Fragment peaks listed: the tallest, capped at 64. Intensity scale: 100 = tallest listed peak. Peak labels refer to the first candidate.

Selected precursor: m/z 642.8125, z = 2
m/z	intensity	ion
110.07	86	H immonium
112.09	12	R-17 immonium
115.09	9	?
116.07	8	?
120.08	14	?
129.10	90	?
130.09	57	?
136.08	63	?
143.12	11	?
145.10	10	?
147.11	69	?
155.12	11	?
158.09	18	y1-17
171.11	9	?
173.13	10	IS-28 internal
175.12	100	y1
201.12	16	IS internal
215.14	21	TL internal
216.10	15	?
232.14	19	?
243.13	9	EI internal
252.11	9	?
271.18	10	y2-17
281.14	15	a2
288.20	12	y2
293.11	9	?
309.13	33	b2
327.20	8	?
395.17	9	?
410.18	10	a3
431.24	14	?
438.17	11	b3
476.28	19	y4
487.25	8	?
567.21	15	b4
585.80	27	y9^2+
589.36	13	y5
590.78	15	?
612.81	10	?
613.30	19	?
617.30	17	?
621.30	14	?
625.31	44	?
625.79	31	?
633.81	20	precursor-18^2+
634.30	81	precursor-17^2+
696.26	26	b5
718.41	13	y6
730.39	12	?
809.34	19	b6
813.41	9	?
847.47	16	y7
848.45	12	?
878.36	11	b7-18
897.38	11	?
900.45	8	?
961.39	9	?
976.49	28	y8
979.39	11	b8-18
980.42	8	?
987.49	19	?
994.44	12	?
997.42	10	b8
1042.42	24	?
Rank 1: NH(+57.02)EEEISTLR
Estimated probability: 55%
Other possibilities: (+57.02)-NHEEEISTLR (prob. 15%)
The doubt is over which residue is modified.
Neutral mass: 1283.610 Da

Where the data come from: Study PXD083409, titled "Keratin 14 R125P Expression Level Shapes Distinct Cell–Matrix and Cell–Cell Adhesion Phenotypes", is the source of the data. Sample source (organism): Homo sapiens. Sample conditions: material: integrin adhesion complexes from keratinocytes; time: 72 h culture; extract: DTBP-crosslinked integrin adhesion complex isolation, in-gel trypsin digestion. Cleavage enzyme: trypsin. Data acquired on Q Exactive HF.